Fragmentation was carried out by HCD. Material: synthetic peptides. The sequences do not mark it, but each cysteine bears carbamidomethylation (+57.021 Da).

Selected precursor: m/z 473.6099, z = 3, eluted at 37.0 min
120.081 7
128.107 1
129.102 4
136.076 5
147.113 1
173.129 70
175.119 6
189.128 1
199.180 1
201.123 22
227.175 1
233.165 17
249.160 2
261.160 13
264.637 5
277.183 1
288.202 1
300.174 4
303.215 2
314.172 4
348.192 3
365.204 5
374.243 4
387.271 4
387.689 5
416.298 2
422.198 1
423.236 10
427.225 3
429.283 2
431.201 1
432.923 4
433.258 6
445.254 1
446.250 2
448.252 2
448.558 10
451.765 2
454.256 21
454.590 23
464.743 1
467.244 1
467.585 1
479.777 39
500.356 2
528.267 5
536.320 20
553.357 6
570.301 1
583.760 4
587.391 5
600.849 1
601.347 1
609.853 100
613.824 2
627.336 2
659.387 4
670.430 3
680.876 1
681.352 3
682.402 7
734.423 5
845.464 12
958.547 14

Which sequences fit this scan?
TVFILYEHLKR (99%)

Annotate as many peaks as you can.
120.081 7 imm F
128.107 1 unassigned
129.102 4 unassigned
136.076 5 imm Y
147.113 1 unassigned
173.129 70 a2
175.119 6 y1
189.128 1 unassigned
199.180 1 IL-CO internal
201.123 22 b2
227.175 1 IL internal
233.165 17 FI-CO internal
249.160 2 unassigned
261.160 13 FI internal
264.637 5 unassigned
277.183 1 y4^2+
288.202 1 unassigned
300.174 4 unassigned
303.215 2 y2
314.172 4 unassigned
348.192 3 b3
365.204 5 unassigned
374.243 4 FIL internal
387.271 4 unassigned
387.689 5 unassigned
416.298 2 y3
422.198 1 unassigned
423.236 10 y6^2+
427.225 3 unassigned
429.283 2 unassigned
431.201 1 unassigned
432.923 4 unassigned
433.258 6 unassigned
445.254 1 unassigned
446.250 2 unassigned
448.252 2 unassigned
448.558 10 unassigned
451.765 2 unassigned
454.256 21 unassigned
454.590 23 unassigned
464.743 1 unassigned
467.244 1 unassigned
467.585 1 unassigned
479.777 39 y7^2+
500.356 2 unassigned
528.267 5 unassigned
536.320 20 y8^2+
553.357 6 y4
570.301 1 unassigned
583.760 4 unassigned
587.391 5 unassigned
600.849 1 y9-H2O^2+
601.347 1 y9-H2O^2+ 13C
609.853 100 y9^2+
613.824 2 unassigned
627.336 2 unassigned
659.387 4 y10^2+
670.430 3 unassigned
680.876 1 unassigned
681.352 3 unassigned
682.402 7 y5
734.423 5 unassigned
845.464 12 y6
958.547 14 y7

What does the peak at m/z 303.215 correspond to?
At m/z 303.215 the ion is y2, which denotes the last 2 residues (KR), charge 1+.

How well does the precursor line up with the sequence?
The m/z calculates to 473.6100, so the error is -0.2 ppm.

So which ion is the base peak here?
The peak at m/z 609.853 is the ion y9^2+, which here means the last 9 residues (FILYEHLKR), charge 2+.

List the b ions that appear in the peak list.
b2 and b3.